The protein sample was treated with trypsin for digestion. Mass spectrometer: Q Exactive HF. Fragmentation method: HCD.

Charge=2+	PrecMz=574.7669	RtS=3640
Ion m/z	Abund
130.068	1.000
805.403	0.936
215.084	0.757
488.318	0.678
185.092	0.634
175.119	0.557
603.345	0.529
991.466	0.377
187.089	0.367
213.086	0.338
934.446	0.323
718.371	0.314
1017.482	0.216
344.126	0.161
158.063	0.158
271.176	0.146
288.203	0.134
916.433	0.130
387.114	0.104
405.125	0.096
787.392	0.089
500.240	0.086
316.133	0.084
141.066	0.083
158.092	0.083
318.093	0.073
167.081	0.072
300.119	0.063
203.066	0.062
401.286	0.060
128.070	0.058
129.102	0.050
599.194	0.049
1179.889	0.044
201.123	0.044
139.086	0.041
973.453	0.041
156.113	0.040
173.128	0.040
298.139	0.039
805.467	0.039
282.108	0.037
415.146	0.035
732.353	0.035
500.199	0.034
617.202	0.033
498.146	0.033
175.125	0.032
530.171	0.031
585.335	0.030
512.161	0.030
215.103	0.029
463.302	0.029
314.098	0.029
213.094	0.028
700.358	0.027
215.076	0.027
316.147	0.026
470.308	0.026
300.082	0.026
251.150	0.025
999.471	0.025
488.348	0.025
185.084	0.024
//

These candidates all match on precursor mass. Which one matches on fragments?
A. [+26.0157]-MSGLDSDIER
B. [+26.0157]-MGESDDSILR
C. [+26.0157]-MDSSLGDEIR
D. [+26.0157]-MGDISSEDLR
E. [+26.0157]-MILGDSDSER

Answer: B
Looking at matched b and y ions, we get 3 for A, 12 for B, 4 for C, 6 for D and 3 for E.

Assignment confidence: fairly confident
Identified fragments: 130.07 (a1), 158.06 (b1), 158.09 (y1-NH3), 173.13 (internal SI-CO), 175.12 (y1), 187.09 (a2), 201.12 (internal SI), 203.07 (internal SD), 215.08 (b2), 271.18 (y2-NH3), 288.20 (y2), 298.14 (internal DSI-H2O), 300.08 (internal SDD-H2O), 316.13 (a3), 316.15 (internal DSI), 318.09 (internal SDD), 344.13 (b3), 401.29 (y3), 405.13 (internal SDDS), 470.31 (y4-H2O), 488.32 (y4), 585.34 (y5-H2O), 603.35 (y5), 700.36 (y6-H2O), 718.37 (y6), 787.39 (y7-H2O), 805.40 (y7), 916.43 (y8-H2O), 934.45 (y8), 973.45 (y9-H2O), 991.47 (y9)